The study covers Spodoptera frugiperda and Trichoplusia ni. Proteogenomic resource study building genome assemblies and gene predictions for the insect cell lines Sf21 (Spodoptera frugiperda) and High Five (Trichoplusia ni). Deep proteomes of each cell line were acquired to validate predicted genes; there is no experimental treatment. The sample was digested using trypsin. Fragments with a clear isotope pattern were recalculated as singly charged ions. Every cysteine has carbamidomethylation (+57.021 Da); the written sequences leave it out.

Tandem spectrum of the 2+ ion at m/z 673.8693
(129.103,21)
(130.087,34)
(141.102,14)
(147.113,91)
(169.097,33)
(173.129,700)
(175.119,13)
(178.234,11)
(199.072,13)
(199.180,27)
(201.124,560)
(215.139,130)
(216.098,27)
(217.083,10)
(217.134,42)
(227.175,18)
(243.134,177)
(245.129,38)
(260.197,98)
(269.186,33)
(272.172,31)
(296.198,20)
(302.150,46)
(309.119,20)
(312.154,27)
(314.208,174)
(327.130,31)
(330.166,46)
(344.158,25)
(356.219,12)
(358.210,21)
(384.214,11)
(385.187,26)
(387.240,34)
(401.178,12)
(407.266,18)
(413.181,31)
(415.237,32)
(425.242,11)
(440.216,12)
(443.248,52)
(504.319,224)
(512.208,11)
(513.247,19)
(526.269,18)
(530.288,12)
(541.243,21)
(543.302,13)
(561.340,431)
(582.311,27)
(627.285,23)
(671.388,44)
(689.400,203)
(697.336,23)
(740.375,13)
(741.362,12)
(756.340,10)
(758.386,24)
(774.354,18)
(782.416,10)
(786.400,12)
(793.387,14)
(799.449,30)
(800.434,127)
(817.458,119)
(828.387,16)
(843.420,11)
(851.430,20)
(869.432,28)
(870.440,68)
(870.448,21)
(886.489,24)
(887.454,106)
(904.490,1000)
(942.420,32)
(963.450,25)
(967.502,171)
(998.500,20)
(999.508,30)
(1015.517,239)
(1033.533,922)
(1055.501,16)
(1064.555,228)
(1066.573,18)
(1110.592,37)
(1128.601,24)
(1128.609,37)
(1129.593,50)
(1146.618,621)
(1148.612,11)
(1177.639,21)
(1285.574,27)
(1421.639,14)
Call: SLLESQQGPFLK [confident, 99%]
Theoretical neutral mass: 1345.7242 Da
Mass error: -0.1 ppm
Cleavages seen: 10 of 11
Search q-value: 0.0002
Protein: Small ribosomal subunit protein uS15m (LOC113494267, A0A7E5VJ66)
Protein positions: 205-216
Protein's organism: Trichoplusia ni
Observed mass: 1345.724 Da
Order not fixed by the main ion series: S1-L2
Peak identities: y1-H2O (129.103), y1-NH3 (130.087), y1 (147.113), a2 (173.129), int. ES-H2O (199.072), int. LL-CO (199.180), b2 (201.124), int. LE-CO (215.139), int. SQ (216.098), int. ES (217.083), int. PF-CO (217.134), int. LL (227.175), int. LE (243.134), int. PF (245.129), y2 (260.197), b3-H2O (296.198), int. GPF (302.150), int. LES-H2O (312.154), b3 (314.208), int. LES (330.166), int. SQQ (344.158), int. LLE (356.219), int. PFL (358.210), int. SQQG (401.178), y3 (407.266), int. GPFL (415.237), b4-H2O (425.242), b4 (443.248), y4 (504.319), b5 (530.288), y5 (561.340), y6 (689.400), b7 (786.400), y7-NH3 (800.434), y7 (817.458), b8 (843.420), y8 (904.490), y9-H2O (1015.517), y9 (1033.533), y10-H2O (1128.601), y10-NH3 (1129.593), y10 (1146.618)